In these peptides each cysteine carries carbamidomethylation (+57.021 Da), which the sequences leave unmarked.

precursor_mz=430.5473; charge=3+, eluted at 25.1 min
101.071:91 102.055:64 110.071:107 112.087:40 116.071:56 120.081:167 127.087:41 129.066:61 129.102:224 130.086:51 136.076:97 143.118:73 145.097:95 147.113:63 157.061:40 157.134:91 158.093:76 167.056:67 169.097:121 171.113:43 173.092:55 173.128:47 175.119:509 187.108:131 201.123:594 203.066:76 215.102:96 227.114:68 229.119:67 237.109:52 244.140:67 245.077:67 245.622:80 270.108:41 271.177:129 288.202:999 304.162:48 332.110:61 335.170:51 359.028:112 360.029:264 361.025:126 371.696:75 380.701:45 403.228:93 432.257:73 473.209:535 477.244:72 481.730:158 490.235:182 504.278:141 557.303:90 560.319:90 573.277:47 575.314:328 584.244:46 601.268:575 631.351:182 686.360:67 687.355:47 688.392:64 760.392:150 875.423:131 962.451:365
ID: VDISDEAQKER, 99%
Mods: none; Theoretical neutral mass: 1288.6259 Da; Bond coverage: 9 of 10; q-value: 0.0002; Measured neutral mass: 1288.620 Da; Order not shown by the fragments: V1-D2
Labelled peaks: 101.071 [imm Q], 102.055 [imm E], 112.087 [imm R-NH3], 158.093 [y1-NH3], 175.119 [y1], 187.108 [a2], 215.102 [b2], 304.162 [y2], 332.110 [int(SDE)], 371.696 [y6-H2O(2+)], 380.701 [y6(2+)], 432.257 [y3], 481.730 [y8(2+)], 560.319 [y4], 631.351 [y5], 760.392 [y6], 875.423 [y7], 962.451 [y8]

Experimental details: Digestion: trypsin. Fragmentation: HCD; instrument: Q Exactive.